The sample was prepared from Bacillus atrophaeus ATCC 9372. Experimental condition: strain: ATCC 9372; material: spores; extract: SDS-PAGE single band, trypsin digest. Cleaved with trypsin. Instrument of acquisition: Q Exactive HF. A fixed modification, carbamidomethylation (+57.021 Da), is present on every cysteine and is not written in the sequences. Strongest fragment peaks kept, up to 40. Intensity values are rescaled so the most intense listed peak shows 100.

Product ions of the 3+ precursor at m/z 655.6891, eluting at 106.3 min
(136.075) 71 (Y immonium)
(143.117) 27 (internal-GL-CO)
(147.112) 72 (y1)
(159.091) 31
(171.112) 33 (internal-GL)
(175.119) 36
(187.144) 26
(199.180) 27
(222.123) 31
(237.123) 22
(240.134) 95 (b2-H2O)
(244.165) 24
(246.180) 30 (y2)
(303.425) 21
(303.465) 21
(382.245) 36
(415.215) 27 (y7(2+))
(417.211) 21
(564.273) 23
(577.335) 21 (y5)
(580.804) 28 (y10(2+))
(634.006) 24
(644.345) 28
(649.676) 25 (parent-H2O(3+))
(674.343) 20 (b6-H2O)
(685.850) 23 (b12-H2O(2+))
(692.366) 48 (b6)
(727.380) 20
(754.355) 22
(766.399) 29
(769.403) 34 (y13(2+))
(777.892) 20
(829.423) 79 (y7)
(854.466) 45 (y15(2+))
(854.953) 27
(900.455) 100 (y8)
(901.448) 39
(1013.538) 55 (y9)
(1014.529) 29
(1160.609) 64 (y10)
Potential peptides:
* EKGLTYLFIAHDLSMVK 99%
Intensity explained: 62%; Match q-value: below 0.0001; Taxon: Bacillus atrophaeus